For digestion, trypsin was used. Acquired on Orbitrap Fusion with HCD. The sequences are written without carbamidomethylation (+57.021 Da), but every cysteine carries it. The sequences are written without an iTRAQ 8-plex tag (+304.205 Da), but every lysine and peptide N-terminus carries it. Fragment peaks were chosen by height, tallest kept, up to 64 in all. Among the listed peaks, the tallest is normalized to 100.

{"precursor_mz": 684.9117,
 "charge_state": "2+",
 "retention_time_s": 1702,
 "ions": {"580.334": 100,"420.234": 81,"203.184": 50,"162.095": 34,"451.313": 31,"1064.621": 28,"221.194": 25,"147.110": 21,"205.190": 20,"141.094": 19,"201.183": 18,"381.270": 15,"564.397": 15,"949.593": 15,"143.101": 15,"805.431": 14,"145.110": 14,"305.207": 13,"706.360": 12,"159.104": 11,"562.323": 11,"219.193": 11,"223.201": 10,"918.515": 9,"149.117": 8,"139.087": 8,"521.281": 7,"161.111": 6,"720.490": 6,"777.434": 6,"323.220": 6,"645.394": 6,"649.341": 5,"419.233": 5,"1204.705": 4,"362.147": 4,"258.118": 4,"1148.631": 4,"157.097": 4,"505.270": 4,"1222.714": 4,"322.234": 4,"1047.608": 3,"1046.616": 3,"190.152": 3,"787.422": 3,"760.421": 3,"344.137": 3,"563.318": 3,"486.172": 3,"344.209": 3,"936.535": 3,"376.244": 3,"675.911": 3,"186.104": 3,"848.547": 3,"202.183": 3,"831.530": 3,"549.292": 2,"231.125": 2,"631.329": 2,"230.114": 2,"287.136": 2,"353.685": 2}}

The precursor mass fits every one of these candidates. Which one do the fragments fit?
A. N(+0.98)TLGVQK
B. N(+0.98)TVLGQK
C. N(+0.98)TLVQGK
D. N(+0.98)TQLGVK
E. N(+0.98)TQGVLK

N(+0.98)TQGVLK, labeled E.

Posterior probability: 0.99
Interpreted peaks:
420.234	b1
451.313	y1
521.281	b2
564.397	y2
631.329	b3-H2O
649.341	b3
675.911	precursor-H2O(2+)
706.360	b4
720.490	y4
777.434	a5
787.422	b5-H2O
805.431	b5
831.530	y5-NH3
848.547	y5
918.515	b6
949.593	y6